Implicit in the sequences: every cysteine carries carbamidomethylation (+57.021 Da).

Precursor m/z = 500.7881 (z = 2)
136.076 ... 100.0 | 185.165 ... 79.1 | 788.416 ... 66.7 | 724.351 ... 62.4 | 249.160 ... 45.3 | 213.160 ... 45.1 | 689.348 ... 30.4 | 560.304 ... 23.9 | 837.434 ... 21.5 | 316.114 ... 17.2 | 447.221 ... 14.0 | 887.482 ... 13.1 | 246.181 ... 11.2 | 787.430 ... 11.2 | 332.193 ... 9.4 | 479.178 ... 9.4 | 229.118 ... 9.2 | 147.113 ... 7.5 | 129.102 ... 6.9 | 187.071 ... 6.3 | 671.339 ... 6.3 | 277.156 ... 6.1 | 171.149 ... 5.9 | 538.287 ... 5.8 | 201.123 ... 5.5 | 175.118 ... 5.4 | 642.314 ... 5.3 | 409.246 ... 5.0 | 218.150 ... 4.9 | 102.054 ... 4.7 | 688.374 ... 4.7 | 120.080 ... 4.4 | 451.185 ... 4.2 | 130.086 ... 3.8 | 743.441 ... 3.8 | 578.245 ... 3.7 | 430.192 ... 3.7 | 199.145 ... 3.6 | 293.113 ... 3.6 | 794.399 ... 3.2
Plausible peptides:
* LVVEIDNAK	75%
* LVVQ[+0.9840]IDNAK	10%
Precursor neutral mass: 999.562 Da
Peak annotations (first sequence): 185.17 (a2), 788.42 (y7), 213.16 (b2), 689.35 (y6), 560.30 (y5), 837.43 (b8-NH3), 447.22 (y4), 887.48 (y8), 332.19 (y3), 229.12 (int(VE)), 147.11 (y1), 129.10 (y1-H2O), 671.34 (y6-H2O), 171.15 (int(VV-CO)), 201.12 (y2-NH3), 218.15 (y2), 102.05 (E immonium), 130.09 (y1-NH3), 430.19 (y4-NH3), 199.15 (int(VV))

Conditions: The sample analysed here came from Homo sapiens. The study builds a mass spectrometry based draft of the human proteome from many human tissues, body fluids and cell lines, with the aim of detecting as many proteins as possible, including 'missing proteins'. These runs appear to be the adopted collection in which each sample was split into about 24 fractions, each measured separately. Digested with trypsin. Fragmentation used: HCD.